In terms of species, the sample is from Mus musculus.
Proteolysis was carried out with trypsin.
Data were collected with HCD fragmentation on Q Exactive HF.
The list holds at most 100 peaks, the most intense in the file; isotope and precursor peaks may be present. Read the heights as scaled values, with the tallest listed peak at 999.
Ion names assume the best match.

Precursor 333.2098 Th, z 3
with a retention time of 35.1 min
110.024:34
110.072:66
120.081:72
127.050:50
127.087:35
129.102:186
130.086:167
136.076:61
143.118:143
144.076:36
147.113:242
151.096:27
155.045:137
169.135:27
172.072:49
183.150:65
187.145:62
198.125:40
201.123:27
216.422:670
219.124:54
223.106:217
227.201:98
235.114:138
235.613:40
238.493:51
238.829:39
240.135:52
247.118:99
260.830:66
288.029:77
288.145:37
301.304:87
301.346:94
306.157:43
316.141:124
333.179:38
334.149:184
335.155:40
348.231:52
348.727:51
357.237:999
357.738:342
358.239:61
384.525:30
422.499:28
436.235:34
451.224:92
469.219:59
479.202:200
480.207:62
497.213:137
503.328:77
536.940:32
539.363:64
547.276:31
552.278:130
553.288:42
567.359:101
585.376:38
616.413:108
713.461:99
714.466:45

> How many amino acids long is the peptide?
Number of residues: 9.

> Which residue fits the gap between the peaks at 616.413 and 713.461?
Observed difference: 97.048. Matching residue: proline (P). Residue mass: 97.053.

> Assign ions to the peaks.
129.102 [y1-H2O], 130.086 [y1-NH3], 144.076 [a2], 147.113 [y1], 155.045 [b2-NH3], 172.072 [b2], 238.493 [y6³⁺], 238.829 [y6³⁺ M+1], 348.231 [y6-H2O²⁺], 348.727 [y6-NH3²⁺], 357.237 [y6²⁺], 357.738 [y6²⁺ M+1], 358.239 [y6²⁺ M+2], 503.328 [y4], 567.359 [int PIRTV], 616.413 [y5], 713.461 [y6], 714.466 [y6 M+1]

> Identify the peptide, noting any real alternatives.
NGIPIRTVK - confident